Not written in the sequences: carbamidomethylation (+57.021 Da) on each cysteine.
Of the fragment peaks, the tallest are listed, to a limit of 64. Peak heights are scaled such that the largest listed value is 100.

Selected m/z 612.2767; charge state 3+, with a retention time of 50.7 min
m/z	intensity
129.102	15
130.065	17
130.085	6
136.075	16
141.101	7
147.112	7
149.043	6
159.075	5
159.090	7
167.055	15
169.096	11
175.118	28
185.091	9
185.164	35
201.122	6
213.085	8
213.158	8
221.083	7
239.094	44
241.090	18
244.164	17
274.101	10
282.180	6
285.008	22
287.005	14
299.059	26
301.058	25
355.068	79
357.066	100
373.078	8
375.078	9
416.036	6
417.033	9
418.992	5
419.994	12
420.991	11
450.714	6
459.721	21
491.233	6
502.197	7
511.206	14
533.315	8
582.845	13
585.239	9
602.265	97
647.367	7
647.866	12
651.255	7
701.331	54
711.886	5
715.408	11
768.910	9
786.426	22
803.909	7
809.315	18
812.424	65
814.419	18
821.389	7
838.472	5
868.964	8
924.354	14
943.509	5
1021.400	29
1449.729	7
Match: RGSWDVLPDGTCCSPK
Reliability: secure, 99%
Could also be: none found
Chemical formula: C76H119N23O26S2
Calculated mass: 1833.8138 Da
Error: -3.0 ppm
Protein: IPT/TIG domain-containing protein (NITMOv2_2480, A0A0K2GD69)
Neutral mass: 1833.808 Da
Order taken from the database: R1-D5, G10-T11, C12-S14
Ion assignments:
b5: 602.265
b6: 701.331
y9: 1021.400
a7: 786.426
y7: 809.315
b7: 814.419
y2: 244.164
y1-H2O: 129.102
y8: 924.354
y9++: 511.206
int. DGT: 274.101
b5-NH3: 585.239
y5: 651.255
imm(W): 159.090
y1: 147.112
y9-H2O++: 502.197
y1-NH3: 130.085

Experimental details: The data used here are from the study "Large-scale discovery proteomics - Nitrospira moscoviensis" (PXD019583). Sample organism: Nitrospira moscoviensis. The sample: run type: fraction series; strain: M-1; genome: NZ_CP011801.1; material: cells; medium: NOB mineral salts medium with nitrite; setting: membrane bioreactor, steady state; extract: soluble protein fraction, high pH reversed-phase fractionated; fraction: high pH fraction 4. Proteolysis was carried out with trypsin. Which instrument? Q Exactive.